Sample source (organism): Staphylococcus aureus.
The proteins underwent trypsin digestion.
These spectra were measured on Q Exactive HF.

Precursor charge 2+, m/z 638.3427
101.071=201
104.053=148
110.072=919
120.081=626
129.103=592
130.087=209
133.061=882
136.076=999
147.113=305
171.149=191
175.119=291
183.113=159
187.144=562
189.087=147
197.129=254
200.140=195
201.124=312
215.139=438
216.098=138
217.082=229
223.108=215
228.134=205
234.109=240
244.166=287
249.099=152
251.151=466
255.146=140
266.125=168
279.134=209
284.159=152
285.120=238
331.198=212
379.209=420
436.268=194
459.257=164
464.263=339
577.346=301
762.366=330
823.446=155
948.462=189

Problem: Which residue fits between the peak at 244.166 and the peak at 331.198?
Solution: Spacing 87.032 -> serine (S), residue mass 87.032.

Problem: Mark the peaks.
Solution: 147.113 [y1]; 244.166 [y2]; 331.198 [y3]; 459.257 [y5]; 762.366 [y8]; 948.462 [y10]; 215.139 [b2]; 129.103 [y1-H2O]; 130.087 [y1-NH3]; 279.134 [y6-NH3²⁺]; 197.129 [b2-H2O]; 187.144 [a2]; 216.098 [internal GAS]

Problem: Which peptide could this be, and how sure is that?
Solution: LTISVSTDGASPK
Chance of being right: 99%

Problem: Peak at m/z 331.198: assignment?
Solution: mz=331.198; ion=y3; description=the last 3 residues (SPK), charge 1+

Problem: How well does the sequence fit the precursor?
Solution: Calculated m/z 638.3432 implies an error of -0.7 ppm.

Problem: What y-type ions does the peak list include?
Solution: y1, y2, y3, y5, y8 and y10.